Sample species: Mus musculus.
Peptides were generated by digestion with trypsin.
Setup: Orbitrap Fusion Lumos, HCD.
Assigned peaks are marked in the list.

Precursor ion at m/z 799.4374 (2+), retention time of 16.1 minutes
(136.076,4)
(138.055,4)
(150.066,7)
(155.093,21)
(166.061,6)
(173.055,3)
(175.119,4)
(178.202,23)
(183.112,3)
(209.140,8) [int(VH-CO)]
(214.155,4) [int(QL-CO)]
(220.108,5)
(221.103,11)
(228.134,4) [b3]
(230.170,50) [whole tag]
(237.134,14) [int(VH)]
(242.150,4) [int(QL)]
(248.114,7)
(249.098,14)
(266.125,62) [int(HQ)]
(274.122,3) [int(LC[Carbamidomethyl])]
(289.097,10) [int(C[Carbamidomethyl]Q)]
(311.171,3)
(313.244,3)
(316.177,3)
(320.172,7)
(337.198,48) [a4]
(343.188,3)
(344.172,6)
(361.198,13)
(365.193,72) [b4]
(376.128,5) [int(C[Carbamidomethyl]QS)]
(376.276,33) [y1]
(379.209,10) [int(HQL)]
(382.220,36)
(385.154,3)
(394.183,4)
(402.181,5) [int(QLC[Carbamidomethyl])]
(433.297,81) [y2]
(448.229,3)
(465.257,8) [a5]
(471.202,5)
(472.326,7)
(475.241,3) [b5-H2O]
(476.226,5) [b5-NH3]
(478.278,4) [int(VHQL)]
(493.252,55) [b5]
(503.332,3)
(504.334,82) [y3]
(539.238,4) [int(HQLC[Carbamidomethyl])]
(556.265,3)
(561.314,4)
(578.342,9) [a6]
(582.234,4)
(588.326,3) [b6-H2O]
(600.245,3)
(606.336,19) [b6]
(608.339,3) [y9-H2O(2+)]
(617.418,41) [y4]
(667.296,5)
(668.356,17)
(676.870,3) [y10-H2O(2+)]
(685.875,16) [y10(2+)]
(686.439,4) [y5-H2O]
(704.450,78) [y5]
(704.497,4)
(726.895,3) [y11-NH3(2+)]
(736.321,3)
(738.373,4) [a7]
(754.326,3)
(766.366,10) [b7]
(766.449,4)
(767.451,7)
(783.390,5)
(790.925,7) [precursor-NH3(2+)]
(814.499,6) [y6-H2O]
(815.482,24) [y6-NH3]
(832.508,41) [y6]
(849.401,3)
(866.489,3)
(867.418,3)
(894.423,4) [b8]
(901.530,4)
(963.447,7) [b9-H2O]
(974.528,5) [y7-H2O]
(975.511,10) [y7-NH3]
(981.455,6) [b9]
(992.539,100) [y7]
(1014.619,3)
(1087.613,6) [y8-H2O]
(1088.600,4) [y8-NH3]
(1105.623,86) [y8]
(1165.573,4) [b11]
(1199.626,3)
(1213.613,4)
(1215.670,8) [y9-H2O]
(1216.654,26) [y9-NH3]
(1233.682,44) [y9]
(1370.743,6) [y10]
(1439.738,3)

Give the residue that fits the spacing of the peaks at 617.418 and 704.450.
Measured gap 87.032 versus residue mass 87.032: a match to serine (S).

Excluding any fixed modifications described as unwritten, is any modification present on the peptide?
Yes, carbamidomethylation on C7 and a TMT 6/10/11-plex tag on K13.

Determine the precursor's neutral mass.
Evaluating 2 × (m/z − 1.00728) gives 1596.860 Da.

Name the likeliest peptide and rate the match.
GAVHQLC[Carbamidomethyl]QSLAGK[TMT6plex], probability 0.99

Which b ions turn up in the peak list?
b3, b4, b5, b6, b7, b8, b9 and b11.

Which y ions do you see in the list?
y1, y2, y3, y4, y5, y6, y7, y8, y9 and y10.

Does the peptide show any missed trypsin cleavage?
Count: 0.